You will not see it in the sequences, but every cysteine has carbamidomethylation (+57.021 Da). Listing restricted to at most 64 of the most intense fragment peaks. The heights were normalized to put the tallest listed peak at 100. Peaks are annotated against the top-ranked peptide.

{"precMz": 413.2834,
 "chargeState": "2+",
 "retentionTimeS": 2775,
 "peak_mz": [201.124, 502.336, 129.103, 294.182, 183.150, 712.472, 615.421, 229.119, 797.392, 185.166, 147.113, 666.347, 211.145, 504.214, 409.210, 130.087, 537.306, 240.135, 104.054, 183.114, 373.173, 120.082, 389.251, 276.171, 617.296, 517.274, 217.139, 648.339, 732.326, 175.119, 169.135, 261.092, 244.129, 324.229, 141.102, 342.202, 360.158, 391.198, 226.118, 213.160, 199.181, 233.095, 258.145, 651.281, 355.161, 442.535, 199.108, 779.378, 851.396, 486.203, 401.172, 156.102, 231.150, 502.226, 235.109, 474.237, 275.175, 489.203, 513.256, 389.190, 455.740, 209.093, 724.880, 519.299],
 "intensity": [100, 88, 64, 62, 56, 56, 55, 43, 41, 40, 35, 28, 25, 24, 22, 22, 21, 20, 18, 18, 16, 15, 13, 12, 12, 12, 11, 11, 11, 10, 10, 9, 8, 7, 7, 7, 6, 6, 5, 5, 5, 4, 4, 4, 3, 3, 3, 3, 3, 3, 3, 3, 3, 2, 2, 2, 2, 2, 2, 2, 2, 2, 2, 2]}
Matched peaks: 175.119 is y_1 +R, 389.251 is y_3 +IT, 502.336 is y_4 +L, 615.421 is y_5 +I, 712.472 is y_6 +P, 211.145 is b_2 +IP, 324.229 is b_3 +I, 183.150 is a_2
Sequences that fit:
  IPILITR, 0.98
Elemental formula: C39H72N10O9
Monoisotopic mass: 824.5484 Da
Precursor mass error: +4.7 ppm
Cleavages seen: 5 of 6
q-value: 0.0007
Precursor neutral mass: 824.552 Da
Order not shown by the fragments: I5-T6
Further peaks fit a co-eluting peptide: VLDLMEKDFK, 3+, precursor 413.22. Ions: 147.113 is y_1, 213.160 is b_2, 294.182 is y_2, 409.210 is y_3, 537.306 is y_4, 666.347 is y_5, 797.392 is y_6

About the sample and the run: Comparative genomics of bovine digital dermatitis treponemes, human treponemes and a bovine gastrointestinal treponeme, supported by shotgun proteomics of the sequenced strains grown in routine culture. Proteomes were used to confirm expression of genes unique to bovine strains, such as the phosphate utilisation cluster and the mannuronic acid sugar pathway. Sample details: material: cell pellet. The proteins underwent trypsin digestion. Instrument | Q Exactive.